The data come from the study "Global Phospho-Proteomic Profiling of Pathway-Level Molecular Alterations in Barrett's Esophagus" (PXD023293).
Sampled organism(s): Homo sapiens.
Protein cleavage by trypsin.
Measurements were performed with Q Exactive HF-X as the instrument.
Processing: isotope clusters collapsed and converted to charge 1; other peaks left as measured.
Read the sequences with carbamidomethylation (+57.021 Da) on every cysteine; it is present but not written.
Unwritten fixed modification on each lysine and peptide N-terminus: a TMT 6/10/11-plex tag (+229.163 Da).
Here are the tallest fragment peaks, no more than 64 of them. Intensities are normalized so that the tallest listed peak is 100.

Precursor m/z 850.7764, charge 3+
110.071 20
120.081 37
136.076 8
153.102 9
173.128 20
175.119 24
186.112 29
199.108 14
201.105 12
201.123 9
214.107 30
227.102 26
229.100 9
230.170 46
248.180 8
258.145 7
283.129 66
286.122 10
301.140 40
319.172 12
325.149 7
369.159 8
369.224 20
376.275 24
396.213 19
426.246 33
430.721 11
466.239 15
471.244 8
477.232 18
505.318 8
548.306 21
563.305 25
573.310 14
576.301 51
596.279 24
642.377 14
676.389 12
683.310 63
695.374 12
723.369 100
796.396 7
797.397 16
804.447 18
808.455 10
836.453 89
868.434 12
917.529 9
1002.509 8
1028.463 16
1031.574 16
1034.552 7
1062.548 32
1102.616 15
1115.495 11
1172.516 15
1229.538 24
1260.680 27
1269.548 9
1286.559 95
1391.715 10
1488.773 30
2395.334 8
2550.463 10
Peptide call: SCVFLPEPMGTANIQLHGPPR
Confidence in the match: almost certain
Molecular formula: C110[13C]4H181N30[15N]O31S2
Theoretical neutral mass: 2549.3086 Da
Mass error: -0.5 ppm
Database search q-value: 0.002
Organism: Homo sapiens
Residues the ladder does not order: S1-C2, P6-E7, G10-T11
Fragment ions: 110.071 -> H immonium, 120.081 -> F immonium, 175.119 -> y1, 199.108 -> int PE-CO, 201.105 -> int PM-CO, 227.102 -> int PE, 229.100 -> int PM, 230.170 -> intact tag, 286.122 -> int PMG, 369.224 -> y3, 426.246 -> y4, 477.232 -> b2, 548.306 -> a3, 563.305 -> y5, 576.301 -> b3, 676.389 -> y6, 695.374 -> a4, 723.369 -> b4, 804.447 -> y7, 808.455 -> a5, 836.453 -> b5, 917.529 -> y8, 1031.574 -> y9, 1034.552 -> a7, 1062.548 -> b7, 1102.616 -> y10, 1260.680 -> y12, 1391.715 -> y13, 1488.773 -> y14